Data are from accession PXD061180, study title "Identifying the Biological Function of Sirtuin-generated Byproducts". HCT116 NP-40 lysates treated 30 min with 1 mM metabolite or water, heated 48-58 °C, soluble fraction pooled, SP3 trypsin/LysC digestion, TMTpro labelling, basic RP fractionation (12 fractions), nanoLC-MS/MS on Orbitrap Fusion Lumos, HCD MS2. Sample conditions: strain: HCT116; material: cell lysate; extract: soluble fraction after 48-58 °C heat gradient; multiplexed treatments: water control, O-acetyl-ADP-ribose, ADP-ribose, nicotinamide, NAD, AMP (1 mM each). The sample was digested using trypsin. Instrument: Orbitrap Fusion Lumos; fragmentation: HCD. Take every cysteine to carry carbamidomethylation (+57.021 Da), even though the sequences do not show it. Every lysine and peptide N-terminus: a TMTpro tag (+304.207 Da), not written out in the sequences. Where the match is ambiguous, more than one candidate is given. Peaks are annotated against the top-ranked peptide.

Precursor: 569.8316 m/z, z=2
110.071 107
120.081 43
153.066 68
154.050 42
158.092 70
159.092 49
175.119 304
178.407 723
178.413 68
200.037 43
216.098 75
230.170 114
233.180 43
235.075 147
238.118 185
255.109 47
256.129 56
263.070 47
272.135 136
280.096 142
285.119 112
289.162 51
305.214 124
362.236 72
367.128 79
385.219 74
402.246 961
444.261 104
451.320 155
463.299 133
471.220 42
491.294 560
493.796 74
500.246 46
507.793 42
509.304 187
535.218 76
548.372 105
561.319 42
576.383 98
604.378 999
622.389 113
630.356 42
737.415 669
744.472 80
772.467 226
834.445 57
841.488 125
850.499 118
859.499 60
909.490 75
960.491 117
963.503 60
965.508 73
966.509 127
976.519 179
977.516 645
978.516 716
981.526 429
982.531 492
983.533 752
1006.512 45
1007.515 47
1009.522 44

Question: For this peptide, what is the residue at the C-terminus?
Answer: Arginine, written R.

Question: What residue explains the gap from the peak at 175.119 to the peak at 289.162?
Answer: Measured gap 114.043 versus residue mass 114.043: a match to asparagine (N).

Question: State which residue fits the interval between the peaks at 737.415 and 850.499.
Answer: The gap is 113.084, which matches leucine or isoleucine (L/I), residue mass 113.084.

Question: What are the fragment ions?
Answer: b3-H2O+ (604.378), y3+ (402.246), b4+ (737.415), b2-H2O+ (491.294), y1+ (175.119), b2+ (509.304), y2-NH3+ (272.135), tag ion (305.214), b5+ (850.499), b3+ (622.389), y3-NH3+ (385.219), b1+ (362.236), y1-NH3+ (158.092), y2+ (289.162), y4-NH3+ (500.246), imm(F) (120.081), parent-NH3++ (561.319), y5+ (630.356)

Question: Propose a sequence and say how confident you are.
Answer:
* GFLDLNR, 0.99